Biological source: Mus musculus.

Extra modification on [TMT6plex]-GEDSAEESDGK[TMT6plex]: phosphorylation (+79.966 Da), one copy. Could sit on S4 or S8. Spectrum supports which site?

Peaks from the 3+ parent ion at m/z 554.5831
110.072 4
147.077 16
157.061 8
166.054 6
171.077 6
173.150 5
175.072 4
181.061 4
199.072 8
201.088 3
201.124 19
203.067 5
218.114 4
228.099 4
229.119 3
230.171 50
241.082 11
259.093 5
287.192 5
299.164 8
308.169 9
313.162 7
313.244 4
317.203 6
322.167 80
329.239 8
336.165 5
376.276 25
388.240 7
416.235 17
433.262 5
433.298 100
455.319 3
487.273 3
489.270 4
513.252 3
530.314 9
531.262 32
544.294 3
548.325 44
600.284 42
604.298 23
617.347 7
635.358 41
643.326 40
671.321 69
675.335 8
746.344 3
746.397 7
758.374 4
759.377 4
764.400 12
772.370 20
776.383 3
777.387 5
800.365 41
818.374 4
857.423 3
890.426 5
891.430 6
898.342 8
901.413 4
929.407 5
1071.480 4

The site that agrees with y(4) at 635.358, y(5) at 764.400 and b(6) at 898.342 is S4 and not S8. S4 carries the modification: [TMT6plex]-GEDS[Phospho]AEESDGK[TMT6plex].

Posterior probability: 0.99
Annotation: [(175.072, "internal SD-CO"), (201.088, "internal AE"), (203.067, "internal SD"), (230.171, "intact tag"), (241.082, "internal EE-H2O"), (259.093, "internal EE"), (287.192, "b(1)"), (376.276, "y(1)"), (388.240, "a(2)"), (416.235, "b(2)"), (433.298, "y(2)"), (513.252, "b(3)-H2O"), (530.314, "y(3)-H2O"), (531.262, "b(3)"), (548.325, "y(3)"), (600.284, "b(4)-H3PO4"), (617.347, "y(4)-H2O"), (635.358, "y(4)"), (671.321, "b(5)-H3PO4"), (746.397, "y(5)-H2O"), (764.400, "y(5)"), (800.365, "b(6)-H3PO4"), (898.342, "b(6)"), (929.407, "b(7)-H3PO4")]